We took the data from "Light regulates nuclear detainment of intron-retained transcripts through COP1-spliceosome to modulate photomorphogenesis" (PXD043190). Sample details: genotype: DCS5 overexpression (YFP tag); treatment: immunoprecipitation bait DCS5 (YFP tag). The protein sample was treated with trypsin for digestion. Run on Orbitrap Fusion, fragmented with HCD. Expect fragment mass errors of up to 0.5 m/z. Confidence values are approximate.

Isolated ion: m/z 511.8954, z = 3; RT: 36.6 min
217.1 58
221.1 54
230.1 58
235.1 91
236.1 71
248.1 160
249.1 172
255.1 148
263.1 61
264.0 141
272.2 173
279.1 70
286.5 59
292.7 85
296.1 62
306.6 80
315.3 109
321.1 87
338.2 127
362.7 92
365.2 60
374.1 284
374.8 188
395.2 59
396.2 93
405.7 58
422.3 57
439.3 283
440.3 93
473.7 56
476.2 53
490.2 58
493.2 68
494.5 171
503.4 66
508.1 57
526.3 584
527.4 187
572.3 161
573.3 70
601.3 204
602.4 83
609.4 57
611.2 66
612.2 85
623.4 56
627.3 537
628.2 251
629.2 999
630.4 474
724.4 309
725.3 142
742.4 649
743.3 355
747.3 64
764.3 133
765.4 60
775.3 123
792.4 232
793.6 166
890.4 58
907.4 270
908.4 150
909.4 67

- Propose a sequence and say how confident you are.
  * DRWNGYDTSTYR: confident

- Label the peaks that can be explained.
  b2-NH3 = 255.1, b2 = 272.2, b5 2+ = 315.3, y2-NH3 = 321.1, y2 = 338.2, y3 = 439.3, y4 = 526.3, y4 iso1 = 527.4, b4 = 572.3, b4 iso1 = 573.3, a5 = 601.3, y5-H2O = 609.4, y5 = 627.3, y5 iso1 = 628.2, b5 = 629.2, b5 iso1 = 630.4, y6 = 742.4, y6 iso1 = 743.3, b6 = 792.4, b7-NH3 = 890.4, b7 = 907.4, b7 iso1 = 908.4

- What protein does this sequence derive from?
  Pre-mRNA-splicing factor SLU7-B (SMP2, O23174), residues 143 to 154 (shared; other genes: 1).

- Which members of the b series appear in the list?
  b2, b4, b5, b6 and b7.